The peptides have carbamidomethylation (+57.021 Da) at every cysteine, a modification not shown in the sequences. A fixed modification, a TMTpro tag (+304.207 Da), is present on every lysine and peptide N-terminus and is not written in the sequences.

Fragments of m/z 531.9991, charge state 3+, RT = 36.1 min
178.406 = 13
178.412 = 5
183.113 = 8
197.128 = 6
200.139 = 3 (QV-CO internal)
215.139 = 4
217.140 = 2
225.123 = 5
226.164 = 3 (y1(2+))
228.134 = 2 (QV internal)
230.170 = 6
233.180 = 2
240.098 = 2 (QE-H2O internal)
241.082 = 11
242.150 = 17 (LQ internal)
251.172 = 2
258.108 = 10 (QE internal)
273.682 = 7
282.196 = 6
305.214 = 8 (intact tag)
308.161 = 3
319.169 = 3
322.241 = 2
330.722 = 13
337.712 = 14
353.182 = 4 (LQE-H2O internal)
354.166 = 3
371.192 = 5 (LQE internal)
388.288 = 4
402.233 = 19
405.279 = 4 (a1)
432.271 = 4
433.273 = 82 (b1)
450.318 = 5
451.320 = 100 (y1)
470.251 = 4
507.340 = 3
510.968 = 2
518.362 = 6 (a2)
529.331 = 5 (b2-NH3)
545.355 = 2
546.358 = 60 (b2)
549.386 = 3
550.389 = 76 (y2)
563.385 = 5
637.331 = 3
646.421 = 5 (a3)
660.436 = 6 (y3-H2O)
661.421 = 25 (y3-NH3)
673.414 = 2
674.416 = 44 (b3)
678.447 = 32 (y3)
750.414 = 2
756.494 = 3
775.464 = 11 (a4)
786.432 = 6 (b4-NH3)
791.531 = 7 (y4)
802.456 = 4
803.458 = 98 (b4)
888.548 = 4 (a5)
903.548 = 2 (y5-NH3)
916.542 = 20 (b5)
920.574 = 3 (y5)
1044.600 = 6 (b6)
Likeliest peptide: QLQELQVK
Match confidence: very strong
Formula: C59[13C]14H126N14[15N]4O20; Share of listed intensity explained: 79%; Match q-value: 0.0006; From protein: Myosin-9 (MYH9, P35579); Protein's organism: Homo sapiens; Measured neutral mass: 1592.975 Da; Cleavage: one end was not made by the enzyme

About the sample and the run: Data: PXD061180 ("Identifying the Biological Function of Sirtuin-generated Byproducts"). Derived from Homo sapiens. The study asks whether O-acetyl-ADP-ribose, a byproduct of sirtuin deacetylation, and related metabolites bind proteins. HCT116 cell lysates were treated with water or each metabolite, heated over a temperature gradient, and the soluble proteome was quantified in one TMTpro multiplex using a proteome integral solubility (PISA) assay. The runs are basic reversed-phase fractions of that single multiplex. Sample details: strain: HCT116; material: cell lysate; extract: soluble fraction after 48-58 °C heat gradient; multiplexed treatments: water control, O-acetyl-ADP-ribose, ADP-ribose, nicotinamide, NAD, AMP (1 mM each). The protease here was trypsin. Data were collected with HCD fragmentation on Orbitrap Fusion Lumos.